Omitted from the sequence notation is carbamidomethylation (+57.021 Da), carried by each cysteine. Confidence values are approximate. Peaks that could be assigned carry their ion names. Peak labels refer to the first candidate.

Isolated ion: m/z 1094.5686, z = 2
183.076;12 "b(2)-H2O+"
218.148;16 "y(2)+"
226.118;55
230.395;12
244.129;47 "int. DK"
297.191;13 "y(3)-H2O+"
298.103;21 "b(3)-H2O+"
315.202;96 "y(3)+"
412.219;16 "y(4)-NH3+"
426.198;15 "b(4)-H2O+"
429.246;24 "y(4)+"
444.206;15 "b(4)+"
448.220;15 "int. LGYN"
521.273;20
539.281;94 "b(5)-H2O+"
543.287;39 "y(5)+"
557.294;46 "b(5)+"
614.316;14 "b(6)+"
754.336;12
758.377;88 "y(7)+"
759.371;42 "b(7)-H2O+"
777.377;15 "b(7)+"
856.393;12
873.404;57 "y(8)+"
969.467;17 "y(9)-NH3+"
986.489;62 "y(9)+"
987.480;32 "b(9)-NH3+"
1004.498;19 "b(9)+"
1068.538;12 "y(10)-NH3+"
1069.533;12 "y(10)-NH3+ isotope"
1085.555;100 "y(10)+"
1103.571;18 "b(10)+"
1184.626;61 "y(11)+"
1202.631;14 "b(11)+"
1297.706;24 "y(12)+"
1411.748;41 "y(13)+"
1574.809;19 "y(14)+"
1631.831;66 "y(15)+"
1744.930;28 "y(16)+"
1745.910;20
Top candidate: EADKLGYNLVVLDSQNNPAK [confident]
Modifications: none
Elemental formula: C95H154N26O33
Share of listed intensity explained: 90%
Cleavages seen: 14 of 19
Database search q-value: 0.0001
Protein: Ribose import binding protein RbsB (rbsB, P02925)
Observed mass: 2187.123 Da

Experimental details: Source organism: Escherichia coli. The proteins underwent trypsin digestion. Instrument: Q Exactive (fragmentation by HCD).